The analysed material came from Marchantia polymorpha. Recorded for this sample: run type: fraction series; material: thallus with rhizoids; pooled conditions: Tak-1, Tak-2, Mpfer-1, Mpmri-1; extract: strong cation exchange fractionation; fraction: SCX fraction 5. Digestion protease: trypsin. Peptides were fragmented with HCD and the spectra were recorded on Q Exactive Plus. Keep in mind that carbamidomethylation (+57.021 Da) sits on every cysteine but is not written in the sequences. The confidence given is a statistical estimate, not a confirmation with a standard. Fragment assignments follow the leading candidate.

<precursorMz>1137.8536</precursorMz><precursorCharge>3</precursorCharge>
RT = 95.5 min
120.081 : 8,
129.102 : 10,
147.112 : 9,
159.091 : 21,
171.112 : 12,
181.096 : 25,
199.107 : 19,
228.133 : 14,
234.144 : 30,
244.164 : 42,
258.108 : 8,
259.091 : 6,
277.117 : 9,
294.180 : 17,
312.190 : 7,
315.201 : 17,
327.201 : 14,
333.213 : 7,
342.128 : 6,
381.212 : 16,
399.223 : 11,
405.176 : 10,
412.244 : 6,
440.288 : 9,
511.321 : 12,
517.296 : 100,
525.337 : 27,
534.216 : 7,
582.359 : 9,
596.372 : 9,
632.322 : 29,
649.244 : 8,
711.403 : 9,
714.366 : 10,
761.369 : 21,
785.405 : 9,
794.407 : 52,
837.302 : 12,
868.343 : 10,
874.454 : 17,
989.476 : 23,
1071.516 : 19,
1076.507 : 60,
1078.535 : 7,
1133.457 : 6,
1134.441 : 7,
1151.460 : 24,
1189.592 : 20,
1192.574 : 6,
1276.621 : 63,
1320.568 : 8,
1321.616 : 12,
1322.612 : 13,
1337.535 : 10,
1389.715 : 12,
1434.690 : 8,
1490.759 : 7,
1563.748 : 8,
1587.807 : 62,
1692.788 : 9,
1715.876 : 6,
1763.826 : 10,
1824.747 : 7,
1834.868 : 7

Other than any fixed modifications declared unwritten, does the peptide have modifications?
Nope.

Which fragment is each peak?
ion	m/z
y5	517.296
y12	1276.621
y15	1587.807
y10	1076.507
y15^2+	794.407
y2	234.144
y6	632.322
PT-H2O internal	181.096
b10	1151.460
y9	989.476
y7	761.369
immonium W	159.091
y11	1189.592
PT internal	199.107
y3-H2O	315.201
PTI-H2O internal	294.180
y8	874.454
NL internal	228.133
y13	1389.715
PT-CO internal	171.112
b7	837.302
PTIS internal	399.223
b11	1337.535
y1-H2O	129.102
b3	405.176
b2	277.117
y1	147.112
y15-H2O^2+	785.405
EQ internal	258.108
immonium F	120.081
b5	649.244
y14	1490.759
PTI internal	312.190
b16	1824.747
y3	333.213
b10-NH3	1134.441
b4	534.216
y17	1715.876
b10-H2O	1133.457
EDP internal	342.128
EE internal	259.091

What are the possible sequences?
FEQEDGMSNLWEETGAPTISLSDLEDPSVSK, high

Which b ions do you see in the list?
b2, b3, b4, b5, b7, b10, b11 and b16.